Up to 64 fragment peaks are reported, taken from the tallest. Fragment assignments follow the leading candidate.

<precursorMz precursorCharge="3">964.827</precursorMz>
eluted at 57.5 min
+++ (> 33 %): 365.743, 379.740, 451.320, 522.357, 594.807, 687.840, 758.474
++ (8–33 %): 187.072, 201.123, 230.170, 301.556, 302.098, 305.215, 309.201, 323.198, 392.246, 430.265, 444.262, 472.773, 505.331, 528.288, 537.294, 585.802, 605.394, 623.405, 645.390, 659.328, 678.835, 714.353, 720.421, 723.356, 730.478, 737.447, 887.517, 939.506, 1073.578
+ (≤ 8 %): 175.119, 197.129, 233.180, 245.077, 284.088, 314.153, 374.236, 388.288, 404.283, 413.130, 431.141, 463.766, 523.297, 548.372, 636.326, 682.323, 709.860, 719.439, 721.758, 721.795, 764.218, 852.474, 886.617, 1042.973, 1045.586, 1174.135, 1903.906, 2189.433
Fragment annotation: 451.320 y1 | 758.474 b5-CH4SO | 522.357 y2 | 392.246 b1 | 305.215 cleaved tag | 887.517 b6-CH4SO | 645.390 b4-CH4SO | 605.394 y3-H2O | 737.447 y4 | 1073.578 b8-CH4SO | 623.405 y3 | 505.331 b2 | 939.506 y6 | 302.098 GED internal | 720.421 y4-NH3 | 852.474 y5 | 431.141 EGED internal | 284.088 GED-H2O internal | 719.439 y4-H2O
Top hit: (+304.21)-SIM(+15.99)GLEGEDEGAISMLSDNTAK(+304.21)
Est. probability: 0.45
Other candidates: (+304.21)-SIMGLEGEDEGAISM(+15.99)LSDNTAK(+304.21) 0.45
The site of the modification is ambiguous.
Source protein: Sec1 family domain-containing protein 1 (Scfd1, Q62991); Position in protein: 355-376; Organism: Rattus norvegicus; Precursor neutral mass: 2891.459 Da

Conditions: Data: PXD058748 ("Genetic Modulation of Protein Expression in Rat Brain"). organism=Rattus norvegicus. Experimental condition: material: whole brain. Proteins were subjected to digestion with trypsin. Spectra were acquired by HCD fragmentation; the instrument was Orbitrap Fusion.